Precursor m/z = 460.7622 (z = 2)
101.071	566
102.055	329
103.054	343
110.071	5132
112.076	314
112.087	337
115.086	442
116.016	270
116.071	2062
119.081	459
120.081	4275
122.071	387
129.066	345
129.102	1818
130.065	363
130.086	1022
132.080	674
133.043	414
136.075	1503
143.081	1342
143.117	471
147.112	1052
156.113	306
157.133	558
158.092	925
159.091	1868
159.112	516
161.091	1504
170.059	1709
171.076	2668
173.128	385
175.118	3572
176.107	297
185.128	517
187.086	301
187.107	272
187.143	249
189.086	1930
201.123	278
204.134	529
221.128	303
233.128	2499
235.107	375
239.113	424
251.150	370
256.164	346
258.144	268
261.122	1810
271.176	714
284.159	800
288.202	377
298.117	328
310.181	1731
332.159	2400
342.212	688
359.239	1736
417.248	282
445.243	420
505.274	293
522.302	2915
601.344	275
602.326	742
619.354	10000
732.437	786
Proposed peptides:
  STIPYALR (0.99)
PTMs: none; Formula: C42H69N11O12; Matched intensity: 58%; Backbone bonds with an ion: 7 of 7; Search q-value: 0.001; Neutral mass: 919.510 Da
Peak annotations:
m/z 619.354: y5
m/z 175.118: y1
m/z 522.302: y4
m/z 171.076: b2-18
m/z 233.128: internal-PY-28
m/z 332.159: internal-PYA
m/z 189.086: b2
m/z 261.122: internal-PY
m/z 359.239: y3
m/z 310.181: y5^2
m/z 161.091: a2
m/z 136.075: imm. Y
m/z 158.092: y1-17
m/z 284.159: b3-18
m/z 732.437: y6
m/z 602.326: y5-17
m/z 271.176: y2-17
m/z 342.212: y3-17
m/z 157.133: internal-AL-28
m/z 185.128: internal-AL
m/z 445.243: internal-IPYA
m/z 288.202: y2
m/z 235.107: internal-YA
m/z 112.087: imm. R-17
m/z 505.274: y4-17
m/z 417.248: y7^2

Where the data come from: Sample: Rattus norvegicus. Digestion enzyme: trypsin.